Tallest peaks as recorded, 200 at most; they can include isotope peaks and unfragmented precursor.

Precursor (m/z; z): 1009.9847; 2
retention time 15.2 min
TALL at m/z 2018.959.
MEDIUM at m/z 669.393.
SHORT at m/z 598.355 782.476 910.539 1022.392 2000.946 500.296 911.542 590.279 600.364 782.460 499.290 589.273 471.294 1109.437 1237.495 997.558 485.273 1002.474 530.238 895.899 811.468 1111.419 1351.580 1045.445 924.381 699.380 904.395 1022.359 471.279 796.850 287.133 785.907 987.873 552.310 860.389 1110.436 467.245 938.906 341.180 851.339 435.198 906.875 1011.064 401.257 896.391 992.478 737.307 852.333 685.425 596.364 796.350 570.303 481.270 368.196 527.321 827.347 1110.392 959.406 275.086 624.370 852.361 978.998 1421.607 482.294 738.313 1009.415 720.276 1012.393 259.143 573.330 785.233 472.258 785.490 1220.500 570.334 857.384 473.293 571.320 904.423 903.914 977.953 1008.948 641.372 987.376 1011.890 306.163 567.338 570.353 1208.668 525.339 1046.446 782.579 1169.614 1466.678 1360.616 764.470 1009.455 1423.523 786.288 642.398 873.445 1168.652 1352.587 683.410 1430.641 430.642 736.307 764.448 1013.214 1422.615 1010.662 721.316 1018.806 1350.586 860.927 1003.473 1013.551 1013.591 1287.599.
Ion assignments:
* 2018.959 = prec
* 669.393 = b8
* 598.355 = b7
* 782.476 = b9
* 910.539 = b10
* 1022.392 = y9
* 911.542 = b10 M+1
* 499.290 = b6
* 589.273 = y5
* 471.294 = a6
* 1109.437 = y10
* 1237.495 = y11
* 997.558 = b11
* 796.850 = y15^2+ M+1
* 287.133 = internal SGAA
* 860.389 = y17^2+
* 1110.436 = y10 M+1
* 851.339 = y7
* 435.198 = y3
* 796.350 = y15^2+
* 481.270 = b6-18
* 1421.607 = y13
* 904.423 = y18^2+ M+1
* 903.914 = y18^2+
* 306.163 = y2
* 764.470 = b9-18
* 1168.652 = b13
* 736.307 = y6
* 1422.615 = y13 M+1
* 1350.586 = y12
Suggested sequence: LVSGAAVALQSGNDM[Oxidation]GPEMR (95%)
Modifications: oxidation on M15 | Molecular formula: C82H139N25O30S2 | Calculated monoisotopic mass: 2017.9561 Da | Precursor mass error: -0.6 ppm | Matched intensity: 66% | Backbone bonds with an ion: 14 of 19 | Protein match: Chaperone protein HtpG (htpG, B2UP42) | Residues: 516-535 | Taxon: Akkermansia muciniphila | Neutral mass: 2017.955 Da

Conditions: Species: Akkermansia muciniphila ATCC BAA-835. Sample details: strain: ATCC BAA-835; treatment: monoculture; medium: BHI base medium; material: cell pellet; time: 24 h. Cleavage enzyme: trypsin. The experiment used timsTOF Pro as its mass spectrometer.